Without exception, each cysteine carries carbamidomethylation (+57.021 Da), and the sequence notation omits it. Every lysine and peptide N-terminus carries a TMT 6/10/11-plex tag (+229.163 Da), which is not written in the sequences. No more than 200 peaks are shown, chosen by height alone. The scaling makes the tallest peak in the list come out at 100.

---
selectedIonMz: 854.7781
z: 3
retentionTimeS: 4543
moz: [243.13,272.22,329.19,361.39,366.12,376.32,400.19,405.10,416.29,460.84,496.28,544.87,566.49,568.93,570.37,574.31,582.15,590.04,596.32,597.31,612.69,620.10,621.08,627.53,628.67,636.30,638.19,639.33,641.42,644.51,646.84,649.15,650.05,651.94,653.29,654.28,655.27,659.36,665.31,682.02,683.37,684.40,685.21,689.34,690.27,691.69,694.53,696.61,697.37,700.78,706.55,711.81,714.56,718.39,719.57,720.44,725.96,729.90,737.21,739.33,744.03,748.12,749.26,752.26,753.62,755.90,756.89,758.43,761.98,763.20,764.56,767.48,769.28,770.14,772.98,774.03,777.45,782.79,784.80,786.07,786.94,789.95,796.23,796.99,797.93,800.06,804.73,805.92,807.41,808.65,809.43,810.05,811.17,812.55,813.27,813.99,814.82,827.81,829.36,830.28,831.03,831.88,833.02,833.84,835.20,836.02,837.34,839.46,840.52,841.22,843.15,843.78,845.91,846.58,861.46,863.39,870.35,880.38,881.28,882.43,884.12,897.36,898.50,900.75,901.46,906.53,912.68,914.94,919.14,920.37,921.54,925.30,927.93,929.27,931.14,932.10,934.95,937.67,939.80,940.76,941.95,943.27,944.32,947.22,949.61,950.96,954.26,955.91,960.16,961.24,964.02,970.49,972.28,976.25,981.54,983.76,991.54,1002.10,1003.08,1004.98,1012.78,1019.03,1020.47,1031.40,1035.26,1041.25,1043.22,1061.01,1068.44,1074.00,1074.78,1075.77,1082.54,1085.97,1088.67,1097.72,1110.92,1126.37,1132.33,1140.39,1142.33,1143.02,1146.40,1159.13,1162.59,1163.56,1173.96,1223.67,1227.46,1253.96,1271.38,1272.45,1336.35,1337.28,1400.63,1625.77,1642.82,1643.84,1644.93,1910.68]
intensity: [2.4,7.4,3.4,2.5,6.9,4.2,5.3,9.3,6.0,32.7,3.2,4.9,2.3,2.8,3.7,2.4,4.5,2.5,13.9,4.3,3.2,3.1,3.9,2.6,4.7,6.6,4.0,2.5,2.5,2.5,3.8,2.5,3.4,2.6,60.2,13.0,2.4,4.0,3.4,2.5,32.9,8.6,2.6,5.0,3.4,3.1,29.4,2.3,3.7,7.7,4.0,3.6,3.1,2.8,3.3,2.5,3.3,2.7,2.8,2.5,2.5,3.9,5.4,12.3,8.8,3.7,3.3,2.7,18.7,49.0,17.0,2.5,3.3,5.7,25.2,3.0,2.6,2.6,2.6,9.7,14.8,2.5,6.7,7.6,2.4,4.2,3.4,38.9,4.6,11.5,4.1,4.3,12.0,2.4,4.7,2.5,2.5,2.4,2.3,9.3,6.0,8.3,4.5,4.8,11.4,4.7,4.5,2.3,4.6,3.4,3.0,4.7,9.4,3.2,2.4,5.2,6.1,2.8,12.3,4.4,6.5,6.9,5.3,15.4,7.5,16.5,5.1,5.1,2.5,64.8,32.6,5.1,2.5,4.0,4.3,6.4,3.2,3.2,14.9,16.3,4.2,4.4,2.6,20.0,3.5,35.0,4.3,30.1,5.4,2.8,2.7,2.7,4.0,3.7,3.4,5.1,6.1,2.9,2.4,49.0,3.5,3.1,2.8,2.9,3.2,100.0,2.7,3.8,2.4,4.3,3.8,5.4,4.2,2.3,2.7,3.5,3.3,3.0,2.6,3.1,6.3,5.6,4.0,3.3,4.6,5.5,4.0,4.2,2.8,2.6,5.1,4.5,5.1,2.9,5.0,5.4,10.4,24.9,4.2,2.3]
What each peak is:
ion	m/z
y3 +QPR	400.19
y5 +PV	596.32
y6 +G	653.29
y7 +V	752.26
y9 +PA	920.37
y9++	460.84
y10 +A	991.54
y12 +NG	1162.59
y16++	808.65
y18++ +PS[+79.9663]	940.76
b1 +V	329.19
b2 +S	416.29
b4 +PG	570.37
b5 +L	683.37
b7 +PS[+79.9663]	947.22
b11	1400.63
b13++ +NG	786.07
b14 +A	1642.82
b17++ +PAV	955.91
b14-H3PO4++	772.98
y5 13C	597.31
y6 13C	654.28
b5 13C	684.40
y9 13C	921.54
Proposed peptide: VSPGLPS[+79.9663]PNLENGAPAVGPVQPR 0.90; or VS[+79.9663]PGLPSPNLENGAPAVGPVQPR 0.05
The fragments leave the site open.
Modifications: phosphorylation on S7; Calculated monoisotopic mass: 2561.3206 Da; Matched intensity: 28%; Bond coverage: 12 of 22; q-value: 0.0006; Protein match: LIM domain-containing protein 1 (LIMD1, Q9UGP4); Species: Homo sapiens; Stretches of unproven order: P3-G4, P6-S7, P8-E11, N12-G13, P15-A16, P19-V20, Q21-R23

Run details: Organism: Homo sapiens. Nuclear/cytosolic fractionation; LysC/trypsin digestion, TMT labelling and pooling, Fe-NTA phosphopeptide enrichment, high-pH reversed-phase fractionation (6 fractions); nanoLC on Accucore150 C18, Orbitrap Fusion Lumos, SPS-MS3 TMT. Sample conditions: strain: HEK293T; material: cells; extract: phosphopeptide enrichment (Fe-NTA); fraction: 6. For digestion, trypsin was used. Run on Orbitrap Fusion Lumos, fragmented with CID. MS2 resolution: low (0.5 m/z tolerance).